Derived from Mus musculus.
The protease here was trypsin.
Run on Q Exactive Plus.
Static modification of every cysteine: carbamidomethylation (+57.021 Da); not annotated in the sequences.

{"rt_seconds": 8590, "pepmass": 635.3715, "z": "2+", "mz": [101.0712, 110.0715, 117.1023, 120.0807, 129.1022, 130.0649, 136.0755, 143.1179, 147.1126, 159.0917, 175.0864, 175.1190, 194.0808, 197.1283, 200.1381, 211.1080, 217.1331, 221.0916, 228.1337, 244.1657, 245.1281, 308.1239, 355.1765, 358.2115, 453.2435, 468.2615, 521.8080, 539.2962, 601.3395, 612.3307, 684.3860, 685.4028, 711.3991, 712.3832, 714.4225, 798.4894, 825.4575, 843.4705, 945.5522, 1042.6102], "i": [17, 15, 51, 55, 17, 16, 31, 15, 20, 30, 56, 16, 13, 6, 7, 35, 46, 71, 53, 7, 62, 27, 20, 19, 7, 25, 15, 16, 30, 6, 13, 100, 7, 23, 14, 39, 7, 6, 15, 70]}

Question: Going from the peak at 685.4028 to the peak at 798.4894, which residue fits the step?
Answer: Observed difference: 113.0866. Matching residue: leucine or isoleucine (L/I). Residue mass: 113.0841.

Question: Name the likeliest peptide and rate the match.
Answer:
- VQPFLPAWLAK | firm, 99%

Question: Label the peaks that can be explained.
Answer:
y6	685.40
y9	1042.61
immonium F	120.08
b2	228.13
y7	798.49
b2-NH3	211.11
immonium W	159.09
LPAW internal	468.26
PFLPAW internal	712.38
PAW internal	355.18
y1	147.11
PFL internal	358.21
y1-H2O	129.10
immonium Q	101.07
PAWLA internal	539.30
y8	945.55
y9++	521.81
a2	200.14

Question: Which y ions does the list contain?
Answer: y1, y6, y7, y8 and y9.

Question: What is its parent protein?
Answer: ATP-dependent RNA helicase DDX51 (Ddx51, Q6P9R1), residues 146 to 156.

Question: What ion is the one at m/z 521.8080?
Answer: m/z 521.8080 is assigned as y9++, that is, the last 9 residues (PFLPAWLAK), charge 2+.

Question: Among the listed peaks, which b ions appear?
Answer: b2.